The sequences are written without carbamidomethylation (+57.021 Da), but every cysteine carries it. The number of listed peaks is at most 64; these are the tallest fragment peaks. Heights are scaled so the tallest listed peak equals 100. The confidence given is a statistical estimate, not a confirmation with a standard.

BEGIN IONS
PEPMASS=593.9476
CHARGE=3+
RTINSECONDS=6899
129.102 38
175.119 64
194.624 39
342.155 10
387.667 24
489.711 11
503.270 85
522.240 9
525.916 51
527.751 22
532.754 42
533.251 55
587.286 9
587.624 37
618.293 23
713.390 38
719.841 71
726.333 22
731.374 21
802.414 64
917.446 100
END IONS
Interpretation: FGHGGGNVHDALDWAAR (99%)
Explained intensity: 65%
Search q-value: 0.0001
From protein: tRNA pseudouridine synthase D (truD, Q88MF2)
Taxon: Pseudomonas putida
Ions assigned: y(8) (917.446), y(4) (503.270), y(14)++ (719.841), y(1) (175.119), y(7) (802.414), y(15)+++ (525.916), y(5) (618.293), b(8) (726.333), y(9)++ (527.751), y(6) (731.374), b(10)++ (489.711), b(3) (342.155)

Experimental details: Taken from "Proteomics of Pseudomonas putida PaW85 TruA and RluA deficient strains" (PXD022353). The sample comes from Pseudomonas putida KT2440. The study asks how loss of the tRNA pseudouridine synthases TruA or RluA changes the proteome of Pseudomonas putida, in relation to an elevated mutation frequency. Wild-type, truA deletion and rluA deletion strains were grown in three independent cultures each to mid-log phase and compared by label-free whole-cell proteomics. Sample conditions: strain: PaW85 (KT2440 isogenic); material: whole cells; genotype: wild type; medium: M9 glucose + casamino acids; time: mid-log phase. The proteins underwent trypsin digestion. Instrument used: LTQ Orbitrap XL.